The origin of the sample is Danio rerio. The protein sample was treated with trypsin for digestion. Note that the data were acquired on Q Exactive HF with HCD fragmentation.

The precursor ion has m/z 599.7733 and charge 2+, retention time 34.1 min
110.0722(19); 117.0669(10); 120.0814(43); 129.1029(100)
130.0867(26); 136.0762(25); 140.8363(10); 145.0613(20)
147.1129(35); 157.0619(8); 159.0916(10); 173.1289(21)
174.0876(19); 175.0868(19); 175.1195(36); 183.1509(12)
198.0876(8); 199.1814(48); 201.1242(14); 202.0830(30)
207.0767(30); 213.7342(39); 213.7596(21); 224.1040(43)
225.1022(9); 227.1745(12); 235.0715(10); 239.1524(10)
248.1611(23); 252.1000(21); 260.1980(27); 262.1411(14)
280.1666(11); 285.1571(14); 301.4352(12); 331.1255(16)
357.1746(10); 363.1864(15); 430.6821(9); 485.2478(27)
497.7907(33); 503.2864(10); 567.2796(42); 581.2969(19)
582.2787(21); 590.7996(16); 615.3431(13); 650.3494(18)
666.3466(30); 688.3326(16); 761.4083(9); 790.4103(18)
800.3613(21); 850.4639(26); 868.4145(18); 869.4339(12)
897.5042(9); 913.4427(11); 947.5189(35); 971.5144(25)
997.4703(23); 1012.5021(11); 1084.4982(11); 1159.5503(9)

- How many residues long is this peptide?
  10 residues long.

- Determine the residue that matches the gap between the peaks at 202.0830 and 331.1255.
  A residue mass of 129.0426, that of glutamate (E), matches the observed gap of 129.0425.

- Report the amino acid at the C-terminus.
  Lysine [K].

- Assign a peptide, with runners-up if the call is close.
  NSEW[+15.9949]VGFDTK (0.90)

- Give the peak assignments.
  120.0814 -> imm F, 129.1029 -> y1-H2O, 130.0867 -> y1-NH3, 147.1129 -> y1, 159.0916 -> imm W, 174.0876 -> a2, 202.0830 -> b2, 248.1611 -> y2, 331.1255 -> b3, 363.1864 -> y3, 567.2796 -> y5, 666.3466 -> y6, 868.4145 -> y7, 997.4703 -> y8, 1084.4982 -> y9

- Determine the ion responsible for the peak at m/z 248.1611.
  The peak at m/z 248.1611 is y2: the last 2 residues (TK), charge 1+.

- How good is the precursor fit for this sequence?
  The calculated m/z comes out at 599.7724, for an error of +1.5 ppm.